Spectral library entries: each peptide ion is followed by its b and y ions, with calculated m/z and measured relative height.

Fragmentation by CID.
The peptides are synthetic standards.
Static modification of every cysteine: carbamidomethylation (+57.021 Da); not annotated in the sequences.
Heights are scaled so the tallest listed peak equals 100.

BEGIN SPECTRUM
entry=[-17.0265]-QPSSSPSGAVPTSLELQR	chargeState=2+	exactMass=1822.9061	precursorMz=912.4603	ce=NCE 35
n	M/Z	Abundance (%)	label
1	416.262	3.0	y3
2	470.188	2.0	b5
3	545.304	7.0	y4
4	629.344	1.0	y12^2
5	654.273	4.0	b7
6	658.388	3.0	y5
7	677.870	13.0	y13^2
8	711.294	1.0	b8
9	721.386	5.0	y14^2
10	745.420	4.0	y6
11	764.902	4.0	y15^2
12	782.332	14.0	b9
13	808.418	2.0	y16^2
14	846.468	2.0	y7
15	856.944	1.0	y17^2
16	881.400	56.0	b10
17	943.521	100.0	y8
18	978.453	1.0	b11
19	1042.589	15.0	y9
20	1079.500	4.0	b12
21	1113.626	2.0	y10
22	1166.532	1.0	b13
23	1170.648	5.0	y11
24	1279.616	2.0	b14
25	1354.733	7.0	y13
26	1408.659	2.0	b15
27	1521.743	1.0	b16
28	1649.802	2.0	b17
END SPECTRUM

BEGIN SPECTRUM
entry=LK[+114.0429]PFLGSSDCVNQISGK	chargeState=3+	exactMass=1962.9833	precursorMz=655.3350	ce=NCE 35
n	M/Z	Abundance (%)	label
1	204.134	10.0	y2
2	291.166	57.0	y3
3	323.680	3.0	y6^2
4	356.229	38.0	b2
5	357.221	6.0	b5^2
6	373.214	2.0	y7^2
7	385.732	2.0	b6^2
8	404.250	33.0	y4
9	429.248	5.0	b7^2
10	453.282	16.0	b3
11	472.764	5.0	b8^2
12	510.743	14.0	y9^2
13	530.277	23.0	b9^2
14	532.309	15.0	y5
15	554.259	12.0	y10^2
16	597.775	13.0	y11^2
17	600.350	7.0	b4
18	610.292	24.0	b10^2
19	626.285	17.0	y12^2
20	646.352	100.0	y6
21	659.827	4.0	b11^2
22	682.827	6.0	y13^2
23	713.434	16.0	b5
24	716.848	19.0	b12^2
25	745.420	33.0	y7
26	756.362	3.0	y14^2
27	770.456	14.0	b6
28	780.877	52.0	b13^2
29	804.888	94.0	y15^2
30	837.419	71.0	b14^2
31	857.488	9.0	b7
32	880.935	77.0	b15^2
33	905.451	22.0	y8
34	909.446	12.0	b16^2
35	925.957	5.0	y16^2
36	944.520	7.0	b8
37	1020.478	12.0	y9
38	1059.547	7.0	b9
39	1107.510	3.0	y10
40	1219.578	2.0	b10
41	1318.646	6.0	b11
END SPECTRUM

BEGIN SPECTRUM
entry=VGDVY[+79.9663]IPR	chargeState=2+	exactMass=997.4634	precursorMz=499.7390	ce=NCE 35
n	M/Z	Abundance (%)	label
1	157.097	3.0	b2
2	175.119	1.0	y1
3	272.172	45.0	y2
4	364.181	8.0	y5^2
5	371.193	16.0	b4
6	385.256	12.0	y3
7	421.694	34.0	y6^2
8	450.205	10.0	y7^2
9	614.222	7.0	b5
10	628.285	100.0	y4
11	727.354	35.0	y5
12	824.359	2.0	b7
13	842.381	19.0	y6
14	899.402	23.0	y7
END SPECTRUM